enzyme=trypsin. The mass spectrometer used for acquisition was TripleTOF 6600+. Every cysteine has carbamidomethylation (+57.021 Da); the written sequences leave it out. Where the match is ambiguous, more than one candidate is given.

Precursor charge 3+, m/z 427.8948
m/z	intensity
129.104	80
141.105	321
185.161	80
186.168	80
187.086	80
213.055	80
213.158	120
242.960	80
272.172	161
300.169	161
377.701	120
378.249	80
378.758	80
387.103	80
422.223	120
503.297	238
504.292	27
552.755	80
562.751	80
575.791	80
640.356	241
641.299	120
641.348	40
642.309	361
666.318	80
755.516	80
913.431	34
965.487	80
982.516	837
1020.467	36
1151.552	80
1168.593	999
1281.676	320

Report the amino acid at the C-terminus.
Arginine [R].

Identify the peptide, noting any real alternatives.
LWDLNHGTAVR, 0.99

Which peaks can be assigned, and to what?
b2 (300.169), y7²⁺ (377.701), p-NH3³⁺ (422.223), y5 (503.297), y10-H2O²⁺ (575.791), y6 (640.356), y9-NH3 (965.487), y9 (982.516), y10 (1168.593), p (1281.676)

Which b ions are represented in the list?
b2.

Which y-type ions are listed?
y5, y6, y7, y9 and y10.

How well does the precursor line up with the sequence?
Referenced to the computed m/z of 427.8948, the error is 0.0 ppm.